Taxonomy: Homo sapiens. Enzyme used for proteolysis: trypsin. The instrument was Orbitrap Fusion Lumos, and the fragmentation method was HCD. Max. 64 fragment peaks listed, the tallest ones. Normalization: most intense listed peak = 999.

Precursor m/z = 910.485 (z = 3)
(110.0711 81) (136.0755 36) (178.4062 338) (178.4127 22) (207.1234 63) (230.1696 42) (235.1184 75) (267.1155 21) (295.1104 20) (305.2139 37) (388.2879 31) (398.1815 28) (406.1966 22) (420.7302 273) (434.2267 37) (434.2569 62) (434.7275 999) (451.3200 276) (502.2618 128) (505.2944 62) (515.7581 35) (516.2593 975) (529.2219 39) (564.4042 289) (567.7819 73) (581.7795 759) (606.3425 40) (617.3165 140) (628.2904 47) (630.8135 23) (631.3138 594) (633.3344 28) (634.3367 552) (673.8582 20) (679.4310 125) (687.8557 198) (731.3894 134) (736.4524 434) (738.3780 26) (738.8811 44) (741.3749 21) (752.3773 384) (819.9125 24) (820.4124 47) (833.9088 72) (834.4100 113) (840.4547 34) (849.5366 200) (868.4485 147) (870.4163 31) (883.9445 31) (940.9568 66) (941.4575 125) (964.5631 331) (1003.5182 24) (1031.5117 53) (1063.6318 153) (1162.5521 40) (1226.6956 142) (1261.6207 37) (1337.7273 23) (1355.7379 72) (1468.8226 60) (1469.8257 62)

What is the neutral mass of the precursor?
2728.433 Da = 3 × (m/z − 1.00728).

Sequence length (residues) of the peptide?
Length: 18 residues.

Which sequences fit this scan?
(tmtpro)-EAEPHYMVLEYVDLGDLK(tmtpro)
Probability: 99%

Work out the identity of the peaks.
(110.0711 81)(imm H) (136.0755 36)(imm Y) (178.4062 338)(unknown) (178.4127 22)(unknown) (207.1234 63)(PH-CO internal) (230.1696 42)(unknown) (235.1184 75)(PH internal) (267.1155 21)(YM-CO internal) (295.1104 20)(YM internal) (305.2139 37)(cleaved tag) (388.2879 31)(unknown) (398.1815 28)(PHY internal) (406.1966 22)(LEY internal) (420.7302 273)(unknown) (434.2267 37)(unknown) (434.2569 62)(b1) (434.7275 999)(b5^2) (451.3200 276)(y1) (502.2618 128)(unknown) (505.2944 62)(b2) (515.7581 35)(unknown) (516.2593 975)(b6^2) (529.2219 39)(PHYM internal) (564.4042 289)(y2) (567.7819 73)(unknown) (581.7795 759)(b7^2) (606.3425 40)(a3) (617.3165 140)(unknown) (628.2904 47)(PHYMV internal) (630.8135 23)(unknown) (631.3138 594)(b8^2) (633.3344 28)(unknown) (634.3367 552)(b3) (673.8582 20)(unknown) (679.4310 125)(y3) (687.8557 198)(b9^2) (731.3894 134)(b4) (736.4524 434)(y4) (738.3780 26)(unknown) (738.8811 44)(unknown) (741.3749 21)(PHYMVL internal) (752.3773 384)(b10^2) (819.9125 24)(unknown) (820.4124 47)(unknown) (833.9088 72)(b11^2) (834.4100 113)(b11^2 13C) (840.4547 34)(a5) (849.5366 200)(y5) (868.4485 147)(b5) (870.4163 31)(unknown) (883.9445 31)(unknown) (940.9568 66)(b13^2) (941.4575 125)(b13^2 13C) (964.5631 331)(y6) (1003.5182 24)(a6) (1031.5117 53)(b6) (1063.6318 153)(y7) (1162.5521 40)(b7) (1226.6956 142)(y8) (1261.6207 37)(b8) (1337.7273 23)(y9-H2O) (1355.7379 72)(y9) (1468.8226 60)(y10) (1469.8257 62)(y10 13C)

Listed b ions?
b1, b2, b3, b4, b5, b6, b7, b8, b9, b10, b11 and b13.

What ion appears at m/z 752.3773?
m/z 752.3773 corresponds to b10^2, i.e. the first 10 residues (EAEPHYMVLE), charge 2+.

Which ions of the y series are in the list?
y1, y2, y3, y4, y5, y6, y7, y8, y9 and y10.

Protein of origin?
Inactive tyrosine-protein kinase 7 (PTK7, Q13308), residues 867 to 884.